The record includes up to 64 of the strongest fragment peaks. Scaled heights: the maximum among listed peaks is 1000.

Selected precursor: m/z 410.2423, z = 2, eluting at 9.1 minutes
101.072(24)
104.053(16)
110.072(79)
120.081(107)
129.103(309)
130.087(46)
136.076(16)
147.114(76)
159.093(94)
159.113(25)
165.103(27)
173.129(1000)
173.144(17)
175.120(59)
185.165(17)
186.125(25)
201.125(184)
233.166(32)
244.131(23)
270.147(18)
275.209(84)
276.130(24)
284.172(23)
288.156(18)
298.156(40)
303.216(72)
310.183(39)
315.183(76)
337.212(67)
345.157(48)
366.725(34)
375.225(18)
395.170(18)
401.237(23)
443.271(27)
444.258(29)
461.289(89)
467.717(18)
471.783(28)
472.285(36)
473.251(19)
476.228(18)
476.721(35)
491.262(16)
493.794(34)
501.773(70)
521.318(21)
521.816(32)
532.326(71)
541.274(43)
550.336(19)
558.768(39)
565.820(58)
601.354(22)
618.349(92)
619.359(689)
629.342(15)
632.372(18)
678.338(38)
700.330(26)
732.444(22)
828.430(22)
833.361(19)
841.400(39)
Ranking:
- SLSAWKK: very high
Molecular formula: C38H62N10O10; Monoisotopic mass: 818.4650 Da; Intensity explained: 67%; Organism: Acididesulfobacillus acetoxydans; Measured neutral mass: 818.470 Da
Assignments: 129.103 -> y_1-H2O, 130.087 -> y_1-NH3, 147.114 -> y_1, 159.093 -> Imm-W, 173.129 -> a_2, 201.125 -> b_2, 270.147 -> b_3-H2O, 275.209 -> y_2, 288.156 -> b_3, 310.183 -> y_5^2, 315.183 -> int. WK, 345.157 -> int. SAW, 366.725 -> y_6^2, 401.237 -> precursor-H2O^2, 444.258 -> y_3-NH3, 461.289 -> y_3, 473.251 -> int. SAWK, 532.326 -> y_4, 601.354 -> y_5-H2O, 619.359 -> y_5, 732.444 -> y_6

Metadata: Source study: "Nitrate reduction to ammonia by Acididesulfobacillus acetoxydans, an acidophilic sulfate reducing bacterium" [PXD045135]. Organism: Acididesulfobacillus acetoxydans. Conditions of this sample: strain: DSM 29876; material: cells; medium: anoxic basal medium with glycerol and yeast extract; time: mid-exponential phase; treatment: sulfate as electron acceptor (20 mM sulfate). Protease used: trypsin. Acquisition: HCD on Orbitrap Exploris 480.